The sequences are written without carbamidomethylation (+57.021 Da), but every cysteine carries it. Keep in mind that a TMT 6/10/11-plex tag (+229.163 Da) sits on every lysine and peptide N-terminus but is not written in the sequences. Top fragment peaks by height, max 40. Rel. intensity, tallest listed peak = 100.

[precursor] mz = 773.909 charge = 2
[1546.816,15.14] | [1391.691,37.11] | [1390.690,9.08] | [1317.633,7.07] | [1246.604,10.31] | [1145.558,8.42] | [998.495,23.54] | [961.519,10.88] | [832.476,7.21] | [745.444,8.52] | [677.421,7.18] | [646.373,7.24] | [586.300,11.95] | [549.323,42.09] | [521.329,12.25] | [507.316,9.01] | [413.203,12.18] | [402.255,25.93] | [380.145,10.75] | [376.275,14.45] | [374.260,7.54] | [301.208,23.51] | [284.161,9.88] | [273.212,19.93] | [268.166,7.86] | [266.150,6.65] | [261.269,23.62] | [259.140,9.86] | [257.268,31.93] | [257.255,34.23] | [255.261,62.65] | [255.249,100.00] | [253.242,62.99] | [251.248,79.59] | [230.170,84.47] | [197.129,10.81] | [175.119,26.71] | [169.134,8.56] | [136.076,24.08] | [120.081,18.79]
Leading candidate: ATFPVSEYFTR - near certain, 99%
Modifications: only the fixed ones | Chemical formula: C70[13C]4H108N15[15N]O20 | Monoisotopic mass: 1545.8030 Da | Explained intensity: 46% | Backbone bonds with an ion: 8 of 10 | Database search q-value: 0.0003 | Protein match: Microsomal triglyceride transfer protein (A0A3Q2CVG4) | Residues: 836-846 | Taxon: Cyprinodon variegatus | Observed mass: 1545.803 Da | Order not fixed by the main ion series: Y8-T10
Interpreted peaks: 175.119: y_1, 586.300: y_4, 998.495: y_8, 1145.558: y_9, 1246.604: y_10, 301.208: b_1, 402.255: b_2, 549.323: b_3, 646.373: b_4, 745.444: b_5, 832.476: b_6, 961.519: b_7, 259.140: y_2-17, 273.212: a_1, 374.260: a_2, 521.329: a_3, 1546.816: p, 266.150: int(PVS-18), 284.161: int(PVS), 380.145: int(SEY), 413.203: int(PVSE), 120.081: imm. F, 136.076: imm. Y, 230.170: whole tag

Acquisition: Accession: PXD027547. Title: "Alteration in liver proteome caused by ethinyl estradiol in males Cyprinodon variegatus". Sampled organism(s): Cyprinodon variegatus. Sample details: run type: fraction series; material: liver; sex: male; TMT mix: 5 ethinyl estradiol 100 ng/L pools and 5 solvent control (DMSO) pools; time: 7 days exposure. Proteins were cut into peptides with trypsin. The mass spectrometer was LTQ Orbitrap Elite.